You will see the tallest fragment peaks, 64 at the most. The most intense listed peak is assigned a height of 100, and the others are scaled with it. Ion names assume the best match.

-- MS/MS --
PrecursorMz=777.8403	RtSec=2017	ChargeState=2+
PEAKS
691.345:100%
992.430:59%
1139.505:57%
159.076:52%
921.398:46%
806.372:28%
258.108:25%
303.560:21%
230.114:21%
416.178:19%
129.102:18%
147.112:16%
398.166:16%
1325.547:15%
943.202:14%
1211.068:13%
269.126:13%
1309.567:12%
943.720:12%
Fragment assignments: y1-H2O+ at 129.10, y1+ at 147.11, b2+ at 159.08, b3+ at 230.11, int. AGE at 258.11, b4-H2O+ at 269.13, b5-H2O+ at 398.17, b5+ at 416.18, y6+ at 691.35, y7+ at 806.37, y8+ at 921.40, y9+ at 992.43, y10+ at 1139.51
Candidate sequences:
#1 SAAGEFADDPC[Propionamide]SSVK: 99%
PTMs: propionamide on C11 | Theoretical neutral mass: 1553.6668 Da | Precursor error: -0.5 ppm | Intensity explained: 84% | Backbone bonds with an ion: 8 of 14 | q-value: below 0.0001 | Taxon: Bos taurus | Stretches of unproven order: S1-A2, G4-E5, P10-V14

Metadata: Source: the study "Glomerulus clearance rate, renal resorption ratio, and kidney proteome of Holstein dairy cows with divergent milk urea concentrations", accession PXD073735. Sample species: Bos taurus. The sample: strain: German Holstein; material: kidney cortex and medulla; medium: total mixed ration, 15% crude protein. Digestion: trypsin. The measurements were made on Q Exactive HF.